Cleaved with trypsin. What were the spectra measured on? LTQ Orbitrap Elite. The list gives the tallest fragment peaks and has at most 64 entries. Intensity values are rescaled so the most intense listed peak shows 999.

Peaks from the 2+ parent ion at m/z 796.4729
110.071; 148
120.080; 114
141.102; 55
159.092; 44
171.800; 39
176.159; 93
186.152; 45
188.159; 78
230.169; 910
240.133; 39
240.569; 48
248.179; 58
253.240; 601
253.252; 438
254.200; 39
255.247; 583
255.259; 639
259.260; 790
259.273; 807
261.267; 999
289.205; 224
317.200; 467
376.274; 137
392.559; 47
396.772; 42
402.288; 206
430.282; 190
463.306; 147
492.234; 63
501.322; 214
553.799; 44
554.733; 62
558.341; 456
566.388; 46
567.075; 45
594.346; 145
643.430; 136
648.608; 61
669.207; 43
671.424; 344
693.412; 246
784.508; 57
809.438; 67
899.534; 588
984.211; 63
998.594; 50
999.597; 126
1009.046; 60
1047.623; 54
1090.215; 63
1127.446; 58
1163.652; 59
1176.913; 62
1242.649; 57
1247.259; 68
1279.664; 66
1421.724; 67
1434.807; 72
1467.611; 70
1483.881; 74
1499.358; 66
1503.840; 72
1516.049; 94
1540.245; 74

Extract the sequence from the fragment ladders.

Given a precursor m/z of 796.4729 and a charge of 2+, the neutral mass equals 1590.931 Da.

Starting from water plus a proton (19.018), the y series reads from the C-terminus:
y1 376.274: +357.256 = K(+229.16)
y2 463.306: +87.032 = S
y3 594.346: +131.040 = M
y4 693.412: +99.066 = V
Interval from the last y ion to the full peptide (MH+): 898.53 = a stretch of undetermined residues

b ladder as read from the N-terminus, with a proton (1.007) as the base:
b1 317.200: +316.193 = S with the terminal +229.16
b2 430.282: +113.082 = L/I
b3 501.322: +71.040 = A
b4 558.341: +57.019 = G
b5 671.424: +113.083 = L/I
b6 784.508: +113.084 = L/I
b7 899.534: +115.026 = D
b8 998.594: +99.060 = V
Final b -> MH+ less water: 575.33 = a stretch of undetermined residues

The peptide that matches is (+229.16)-SIAGILDVMSK(+229.16), with a calculated mass of 1590.942 Da. The masses do not tell L from I, so that choice is not read from the ladders.

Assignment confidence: 99%
Matched peaks: 230.169 (intact tag); 289.205 (a(1)); 317.200 (b(1)); 376.274 (y(1)); 402.288 (a(2)); 430.282 (b(2)); 463.306 (y(2)); 501.322 (b(3)); 558.341 (b(4)); 594.346 (y(3)); 643.430 (a(5)); 671.424 (b(5)); 693.412 (y(4)); 784.508 (b(6)); 899.534 (b(7)); 998.594 (b(8))